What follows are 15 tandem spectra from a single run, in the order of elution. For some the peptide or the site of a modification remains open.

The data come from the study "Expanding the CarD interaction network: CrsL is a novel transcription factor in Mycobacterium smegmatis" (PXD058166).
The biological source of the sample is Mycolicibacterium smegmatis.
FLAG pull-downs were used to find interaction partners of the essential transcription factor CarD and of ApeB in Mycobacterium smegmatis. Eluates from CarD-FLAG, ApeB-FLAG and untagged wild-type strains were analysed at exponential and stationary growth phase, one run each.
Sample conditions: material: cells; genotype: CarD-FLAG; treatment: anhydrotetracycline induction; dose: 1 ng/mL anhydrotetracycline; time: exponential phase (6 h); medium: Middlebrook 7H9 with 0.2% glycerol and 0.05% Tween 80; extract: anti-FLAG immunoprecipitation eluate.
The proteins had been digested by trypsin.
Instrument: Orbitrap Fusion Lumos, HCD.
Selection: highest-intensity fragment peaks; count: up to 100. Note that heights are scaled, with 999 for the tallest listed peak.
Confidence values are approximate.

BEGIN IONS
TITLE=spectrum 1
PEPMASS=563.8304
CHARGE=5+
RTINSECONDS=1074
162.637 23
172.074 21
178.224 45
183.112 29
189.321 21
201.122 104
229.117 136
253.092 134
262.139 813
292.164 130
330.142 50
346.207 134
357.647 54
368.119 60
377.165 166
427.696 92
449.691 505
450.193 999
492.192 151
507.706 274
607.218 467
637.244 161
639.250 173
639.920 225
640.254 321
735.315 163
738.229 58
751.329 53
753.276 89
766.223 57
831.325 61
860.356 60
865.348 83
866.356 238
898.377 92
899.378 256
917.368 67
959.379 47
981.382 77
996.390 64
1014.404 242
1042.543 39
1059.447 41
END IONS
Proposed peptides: unassigned

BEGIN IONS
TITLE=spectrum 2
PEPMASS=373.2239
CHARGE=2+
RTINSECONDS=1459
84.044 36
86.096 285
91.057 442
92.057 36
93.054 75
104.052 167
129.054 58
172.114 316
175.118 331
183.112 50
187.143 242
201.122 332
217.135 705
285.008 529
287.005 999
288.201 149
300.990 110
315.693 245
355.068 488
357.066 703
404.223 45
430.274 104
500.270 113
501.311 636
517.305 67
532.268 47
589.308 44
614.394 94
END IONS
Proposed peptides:
1) MIAAALR (prob. 90%)
Molecular formula: C32H60N10O8S; Bonds covered: 5 of 6; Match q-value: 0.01
Fragment assignments: 175.12 (y1), 288.20 (y2), 430.27 (y4), 501.31 (y5), 614.39 (y6), 217.14 (a2), 86.10 (immonium L/I), 104.05 (immonium M)

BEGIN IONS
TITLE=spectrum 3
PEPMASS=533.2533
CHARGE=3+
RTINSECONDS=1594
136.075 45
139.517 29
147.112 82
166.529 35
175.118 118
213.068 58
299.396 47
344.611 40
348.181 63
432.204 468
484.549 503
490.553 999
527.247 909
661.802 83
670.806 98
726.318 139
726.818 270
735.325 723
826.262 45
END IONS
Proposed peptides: no confident match

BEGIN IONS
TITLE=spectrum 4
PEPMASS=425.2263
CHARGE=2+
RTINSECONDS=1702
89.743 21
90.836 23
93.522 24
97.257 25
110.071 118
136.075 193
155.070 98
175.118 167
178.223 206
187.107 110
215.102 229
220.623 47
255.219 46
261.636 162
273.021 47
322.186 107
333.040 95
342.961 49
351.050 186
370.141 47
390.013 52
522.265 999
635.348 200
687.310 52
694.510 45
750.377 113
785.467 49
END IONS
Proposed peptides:
1) VDIPSYR (prob. 80%)
Fragment assignments: 175.12 (y1), 522.27 (y4), 261.64 (y4++), 635.35 (y5), 750.38 (y6), 215.10 (b2), 187.11 (a2), 136.08 (immonium Y)

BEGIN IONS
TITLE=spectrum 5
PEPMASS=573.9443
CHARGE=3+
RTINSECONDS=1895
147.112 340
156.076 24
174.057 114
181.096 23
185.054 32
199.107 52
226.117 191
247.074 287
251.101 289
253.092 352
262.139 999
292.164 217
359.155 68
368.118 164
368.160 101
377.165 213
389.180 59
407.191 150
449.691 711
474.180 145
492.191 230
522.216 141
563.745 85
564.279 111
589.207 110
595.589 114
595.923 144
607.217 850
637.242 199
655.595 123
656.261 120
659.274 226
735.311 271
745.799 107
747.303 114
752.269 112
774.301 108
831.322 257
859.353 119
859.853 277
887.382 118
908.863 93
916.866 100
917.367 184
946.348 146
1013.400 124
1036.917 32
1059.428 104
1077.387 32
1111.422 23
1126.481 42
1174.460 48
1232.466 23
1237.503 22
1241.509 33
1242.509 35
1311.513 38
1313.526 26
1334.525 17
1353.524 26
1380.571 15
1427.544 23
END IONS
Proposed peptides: no peptide assigned

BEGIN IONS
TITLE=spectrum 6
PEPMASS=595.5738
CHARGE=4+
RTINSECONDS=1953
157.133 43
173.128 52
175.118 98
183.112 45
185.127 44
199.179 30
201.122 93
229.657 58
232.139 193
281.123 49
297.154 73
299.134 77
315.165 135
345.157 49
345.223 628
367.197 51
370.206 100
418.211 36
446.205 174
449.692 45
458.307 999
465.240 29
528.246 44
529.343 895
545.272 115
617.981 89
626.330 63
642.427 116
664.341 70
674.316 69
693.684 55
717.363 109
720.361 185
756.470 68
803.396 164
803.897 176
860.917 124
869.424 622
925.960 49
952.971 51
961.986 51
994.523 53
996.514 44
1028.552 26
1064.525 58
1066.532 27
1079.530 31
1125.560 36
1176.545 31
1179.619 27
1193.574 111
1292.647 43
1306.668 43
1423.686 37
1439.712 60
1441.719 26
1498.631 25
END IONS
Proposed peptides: unknown

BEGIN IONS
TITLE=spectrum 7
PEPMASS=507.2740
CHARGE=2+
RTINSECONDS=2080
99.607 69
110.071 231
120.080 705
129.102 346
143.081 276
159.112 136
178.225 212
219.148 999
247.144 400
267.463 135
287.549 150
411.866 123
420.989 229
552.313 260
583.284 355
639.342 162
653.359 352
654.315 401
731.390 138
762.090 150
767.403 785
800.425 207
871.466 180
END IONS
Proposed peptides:
1) AAAFTTLYR (prob. 90%)
Molecular formula: C47H72N12O13; Bonds covered: 4 of 8; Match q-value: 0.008
Fragment assignments: 552.31 (y4), 653.36 (y5), 800.43 (y6), 871.47 (y7), 143.08 (b2), 120.08 (immonium F)

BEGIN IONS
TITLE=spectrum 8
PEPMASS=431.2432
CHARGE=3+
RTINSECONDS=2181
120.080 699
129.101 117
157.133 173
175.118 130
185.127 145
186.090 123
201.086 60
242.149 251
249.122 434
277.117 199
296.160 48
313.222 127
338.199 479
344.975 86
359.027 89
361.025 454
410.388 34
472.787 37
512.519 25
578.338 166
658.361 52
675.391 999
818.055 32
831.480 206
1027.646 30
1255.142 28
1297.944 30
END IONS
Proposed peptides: unknown

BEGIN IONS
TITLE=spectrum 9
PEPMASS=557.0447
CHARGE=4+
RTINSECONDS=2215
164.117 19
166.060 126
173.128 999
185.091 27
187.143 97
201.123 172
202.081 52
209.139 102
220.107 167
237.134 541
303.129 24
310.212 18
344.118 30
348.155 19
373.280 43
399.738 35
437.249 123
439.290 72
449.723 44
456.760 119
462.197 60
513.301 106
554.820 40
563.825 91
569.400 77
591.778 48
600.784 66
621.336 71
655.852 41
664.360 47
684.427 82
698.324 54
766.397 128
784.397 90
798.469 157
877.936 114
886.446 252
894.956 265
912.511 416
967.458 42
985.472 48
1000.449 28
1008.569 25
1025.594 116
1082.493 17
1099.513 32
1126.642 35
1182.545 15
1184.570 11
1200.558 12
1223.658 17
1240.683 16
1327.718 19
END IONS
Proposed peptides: no peptide assigned

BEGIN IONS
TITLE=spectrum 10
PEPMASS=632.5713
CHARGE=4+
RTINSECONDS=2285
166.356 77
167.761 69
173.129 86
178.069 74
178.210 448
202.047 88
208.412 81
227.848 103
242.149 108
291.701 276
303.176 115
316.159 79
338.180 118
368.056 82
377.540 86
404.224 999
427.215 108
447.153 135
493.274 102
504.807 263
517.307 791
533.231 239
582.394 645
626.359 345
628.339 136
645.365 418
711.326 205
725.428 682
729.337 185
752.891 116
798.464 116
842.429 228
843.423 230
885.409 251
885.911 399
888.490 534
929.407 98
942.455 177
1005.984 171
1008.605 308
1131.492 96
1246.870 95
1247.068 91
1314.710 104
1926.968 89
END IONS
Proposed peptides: none found
A peptide near this m/z would explain some peaks: VRVDGVVYPLTDPPKLK [z=3] - 582.39 (y5), 626.36 (b6), 725.43 (b7), 888.49 (b8), 1008.61 (y9), 1314.71 (b12)

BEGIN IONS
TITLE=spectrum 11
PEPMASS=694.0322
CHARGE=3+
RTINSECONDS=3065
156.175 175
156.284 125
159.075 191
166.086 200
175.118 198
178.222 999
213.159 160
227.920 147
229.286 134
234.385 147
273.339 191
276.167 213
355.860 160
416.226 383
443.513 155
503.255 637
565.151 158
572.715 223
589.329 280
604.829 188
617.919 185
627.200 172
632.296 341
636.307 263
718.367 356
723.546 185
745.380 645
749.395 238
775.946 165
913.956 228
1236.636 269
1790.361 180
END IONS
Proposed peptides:
1) DTVQLNHPAFLVLESPSGR (prob. 90%)
Molecular formula: C92H146N26O29; Bonds covered: 6 of 18; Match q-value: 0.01; Organism: Mycolicibacterium smegmatis
Fragment assignments: 175.12 (y1), 416.23 (y4), 503.26 (y5), 632.30 (y6), 745.38 (y7), 1236.64 (b11)

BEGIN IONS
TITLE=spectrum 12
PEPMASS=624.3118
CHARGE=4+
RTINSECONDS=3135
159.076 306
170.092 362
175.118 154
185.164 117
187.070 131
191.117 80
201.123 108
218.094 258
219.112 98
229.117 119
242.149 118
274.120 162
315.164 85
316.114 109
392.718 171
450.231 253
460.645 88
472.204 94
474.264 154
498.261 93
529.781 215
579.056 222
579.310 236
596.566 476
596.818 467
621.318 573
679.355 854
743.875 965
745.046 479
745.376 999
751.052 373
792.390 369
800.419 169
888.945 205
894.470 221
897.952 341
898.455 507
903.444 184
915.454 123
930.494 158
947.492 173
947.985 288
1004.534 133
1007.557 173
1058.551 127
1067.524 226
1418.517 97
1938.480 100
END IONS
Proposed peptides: unknown

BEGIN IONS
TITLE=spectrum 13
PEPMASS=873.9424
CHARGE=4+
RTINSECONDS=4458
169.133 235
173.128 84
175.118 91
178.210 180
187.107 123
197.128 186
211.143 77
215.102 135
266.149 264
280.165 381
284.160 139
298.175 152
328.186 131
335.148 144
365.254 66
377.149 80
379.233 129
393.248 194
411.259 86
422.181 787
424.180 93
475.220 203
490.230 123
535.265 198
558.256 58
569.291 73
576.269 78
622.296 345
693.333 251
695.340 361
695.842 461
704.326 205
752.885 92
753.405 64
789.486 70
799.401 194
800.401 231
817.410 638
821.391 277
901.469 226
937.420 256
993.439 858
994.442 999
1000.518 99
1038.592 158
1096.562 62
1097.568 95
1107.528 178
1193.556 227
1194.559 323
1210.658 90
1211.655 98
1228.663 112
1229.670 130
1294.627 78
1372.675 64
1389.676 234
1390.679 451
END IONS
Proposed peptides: none found

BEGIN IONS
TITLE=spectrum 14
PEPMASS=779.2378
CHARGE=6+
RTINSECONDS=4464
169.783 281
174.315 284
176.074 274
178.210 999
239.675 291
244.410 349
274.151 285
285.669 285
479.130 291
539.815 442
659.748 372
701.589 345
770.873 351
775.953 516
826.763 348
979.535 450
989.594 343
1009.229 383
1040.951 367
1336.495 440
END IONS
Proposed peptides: no reliable match

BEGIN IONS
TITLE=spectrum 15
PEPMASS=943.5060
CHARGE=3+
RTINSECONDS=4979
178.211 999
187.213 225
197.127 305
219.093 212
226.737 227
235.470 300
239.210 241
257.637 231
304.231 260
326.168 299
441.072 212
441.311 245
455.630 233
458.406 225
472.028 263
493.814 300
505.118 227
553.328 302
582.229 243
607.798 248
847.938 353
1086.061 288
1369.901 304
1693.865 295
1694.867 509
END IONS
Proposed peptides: no reliable match